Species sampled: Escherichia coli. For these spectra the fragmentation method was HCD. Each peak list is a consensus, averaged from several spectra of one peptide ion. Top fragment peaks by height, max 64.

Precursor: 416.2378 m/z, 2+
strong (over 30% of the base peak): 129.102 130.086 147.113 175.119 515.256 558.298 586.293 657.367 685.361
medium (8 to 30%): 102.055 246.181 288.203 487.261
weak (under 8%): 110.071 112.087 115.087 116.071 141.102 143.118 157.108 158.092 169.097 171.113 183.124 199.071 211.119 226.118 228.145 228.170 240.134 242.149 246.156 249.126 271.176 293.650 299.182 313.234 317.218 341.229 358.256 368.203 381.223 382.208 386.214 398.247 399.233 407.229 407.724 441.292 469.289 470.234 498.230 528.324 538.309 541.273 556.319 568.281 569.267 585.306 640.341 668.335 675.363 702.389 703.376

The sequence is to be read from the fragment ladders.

At charge 2+, a precursor m/z of 416.2378 gives a neutral mass of 830.461 Da.

From the C-terminus, the y series, with water plus one proton (19.018) as its origin:
y1 147.113: +128.095 = K
y2 246.181: +99.068 = V
y3 317.218: +71.037 = A
y 675.363: +358.145 = a stretch that the mass alone does not identify
Last y ion to whole peptide (MH+): 156.11 = R

b ladder as read from the N-terminus, with a proton (1.007) as the base:
b2 228.145: +227.138 = a gap, perhaps A + R, or L/I + N, or Q + V
b3 299.182: +71.037 = A
b4 386.214: +87.032 = S
b5 515.256: +129.042 = E
b6 586.293: +71.037 = A
b7 685.361: +99.068 = V
Subtracting water and the last b ion from MH+: 128.10 = K

Between the cleavages of b 228.145 and y 675.363, by the precursor mass: 71.03 = A

The assignment is RAASEAVK, and calculation gives its mass as 830.461 Da.

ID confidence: 99%
Identified fragments:
y1 +K: 147.113
y2 +V: 246.181
y3 +A: 317.218
y7: 675.363
b2 +RA: 228.145
b3 +A: 299.182
b4 +S: 386.214
b5 +E: 515.256
b6 +A: 586.293
b6++: 293.650
b7 +V: 685.361
y1-H2O: 129.102
y1-NH3: 130.086
y2-H2O: 228.170
b2-NH3: 211.119
b4-H2O: 368.203
b5-NH3: 498.230
b5-H2O++: 249.126
b6-H2O: 568.281
b6-NH3: 569.267
b7-NH3: 668.335
a5: 487.261
a6: 558.298
a7: 657.367
precursor-H2O++: 407.229
precursor-NH3++: 407.724
int AV-CO: 143.118
int AV: 171.113
imm(E): 102.055
imm(R-NH3): 112.087